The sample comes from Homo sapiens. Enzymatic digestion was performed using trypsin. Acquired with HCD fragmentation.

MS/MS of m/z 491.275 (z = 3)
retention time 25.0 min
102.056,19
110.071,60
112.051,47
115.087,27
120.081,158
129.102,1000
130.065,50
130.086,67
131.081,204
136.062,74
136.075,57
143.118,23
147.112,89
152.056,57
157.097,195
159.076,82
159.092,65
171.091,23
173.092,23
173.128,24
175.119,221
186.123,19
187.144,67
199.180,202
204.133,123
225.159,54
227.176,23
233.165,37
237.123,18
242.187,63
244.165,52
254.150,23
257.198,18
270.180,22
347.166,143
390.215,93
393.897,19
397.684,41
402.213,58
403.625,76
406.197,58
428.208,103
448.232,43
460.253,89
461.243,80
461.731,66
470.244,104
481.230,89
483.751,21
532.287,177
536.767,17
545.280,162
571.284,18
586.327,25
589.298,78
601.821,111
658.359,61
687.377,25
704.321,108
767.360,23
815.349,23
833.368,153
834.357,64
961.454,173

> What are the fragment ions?
| m/z | ion |
|---|---|
| 129.10 | a1+ |
| 175.12 | y1+ |
| 199.18 | internal IL-CO |
| 157.10 | b1+ |
| 961.45 | y8+ |
| 545.28 | y9++ |
| 833.37 | y7+ |
| 347.17 | y3+ |
| 601.82 | y10++ |
| 704.32 | y6+ |
| 481.23 | y8++ |
| 460.25 | y4+ |
| 589.30 | y5+ |
| 242.19 | a2+ |
| 658.36 | y11++ |
| 815.35 | y7-H2O+ |
| 227.18 | internal IL |
| 270.18 | b2+ |
| 102.06 | immonium E |
| 257.20 | internal KK |
| 571.28 | y5-H2O+ |
| 536.77 | y9-NH3++ |

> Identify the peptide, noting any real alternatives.
[+43.0058]-LILKKEDELGDR (0.99)

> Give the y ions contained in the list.
y1, y3, y4, y5, y6, y7, y8, y9, y10 and y11.

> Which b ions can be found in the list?
b1 and b2.